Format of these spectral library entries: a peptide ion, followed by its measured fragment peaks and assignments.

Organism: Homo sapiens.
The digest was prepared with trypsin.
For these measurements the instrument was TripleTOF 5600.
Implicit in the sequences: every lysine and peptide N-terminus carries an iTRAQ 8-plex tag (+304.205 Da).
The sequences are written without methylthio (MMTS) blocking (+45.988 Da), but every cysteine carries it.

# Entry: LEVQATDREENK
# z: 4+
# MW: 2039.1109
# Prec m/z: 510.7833
mz,rel. int.,annotation
101.072,5,
102.055,6,imm(E)
110.072,4,
139.087,5,
141.097,12,
143.104,22,
145.105,21,
147.110,12,
157.099,5,
158.085,5,
159.105,7,
161.112,9,
163.111,9,
169.134,5,
175.120,10,
183.114,9,
188.154,4,
197.129,8,
201.124,5,
201.184,42,
203.186,15,
205.191,8,
211.111,4,
219.193,14,
221.195,4,
223.205,4,
228.135,6,
255.110,4,
304.221,8,
305.210,21,intact tag
305.212,13,
374.237,5,
390.299,7,a1
392.247,4,
417.290,5,
418.294,63,b1
440.276,5,
444.283,4,
451.317,11,y1
506.265,4,
507.265,37,
519.342,11,a2
546.331,6,
547.335,100,b2
547.787,3,y6(2+)
565.358,4,y2
646.406,12,b3
675.352,5,
689.357,7,
712.391,4,
720.404,11,
774.460,5,b4
828.483,4,
882.509,4,
891.425,4,
962.454,7,
979.539,4,y5
1024.596,6,
1024.609,29,
1195.613,10,y7
1226.672,4,
1266.657,23,y8
1386.759,5,
1394.708,8,y9
END
Confidence: near certain

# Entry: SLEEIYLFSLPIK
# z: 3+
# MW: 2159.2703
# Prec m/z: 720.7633
mz,rel. int.,annotation
103.059,3,
136.076,34,imm(Y)
137.076,3,
141.102,3,
143.105,7,
145.108,5,
183.148,13,int LP-28
201.116,5,
201.183,15,
203.184,4,
205.190,3,
211.144,3,int LP
215.125,3,
217.093,3,
219.193,8,
221.196,3,
223.200,3,
233.166,3,
243.129,3,
249.163,5,
277.158,3,
284.182,5,
295.151,3,
297.164,4,
304.170,3,
305.212,6,intact tag
314.194,3,
330.179,10,
382.206,3,
392.241,8,b1
410.177,4,
425.261,3,
427.247,3,
442.281,7,
443.274,3,
450.315,3,
451.315,43,y1
505.329,5,b2
520.287,7,
564.401,12,y2
607.355,3,
625.357,3,
628.343,8,
634.371,12,b3
660.450,5,
661.451,100,
661.455,8,y3
724.437,5,
743.373,4,
762.413,3,
763.412,51,b4
774.522,4,
842.447,4,
848.503,2,a5
861.576,3,y5
871.495,3,
875.505,4,
876.496,48,b5
913.475,2,
1008.619,3,
1011.565,3,a6
1039.563,28,b6
1152.647,9,b7
1368.734,7,b9-18
END
Confidence: near certain

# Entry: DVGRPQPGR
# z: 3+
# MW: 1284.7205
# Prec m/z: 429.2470
mz,rel. int.,annotation
112.087,18,imm(R-17)
127.084,5,
130.070,6,
139.088,8,
140.084,7,
141.096,12,
143.101,9,
145.106,15,
147.110,9,
153.111,20,
155.087,7,
157.102,12,
158.092,20,y1-17
159.102,10,
161.110,6,
162.095,6,
163.105,21,
165.119,7,
172.108,16,
173.103,6,
175.120,46,y1
187.110,9,
197.102,13,
198.124,4,int PQ-28
201.184,27,
203.185,7,
205.192,4,
209.098,4,
215.110,11,
219.190,9,
226.117,24,int PQ
269.164,11,
296.179,5,
305.212,6,intact tag
312.168,27,y3-17
313.200,8,int VGR
323.217,6,
329.194,50,y3
341.019,18,
366.720,7,b4(2+)
376.257,4,
419.243,5,
420.238,100,b1
440.230,7,y4-17
451.318,6,
457.258,5,y4
465.275,6,
491.301,5,
509.335,6,
510.314,5,
519.304,10,b2
537.272,6,y5-17
538.313,5,
554.306,61,y5
570.310,4,
576.330,8,b3
692.363,5,
710.376,5,
715.406,7,b4-17
750.406,13,y7-17
849.480,5,y8-17
866.490,33,y8
964.484,6,
1285.734,79,parent
END
Confidence: near certain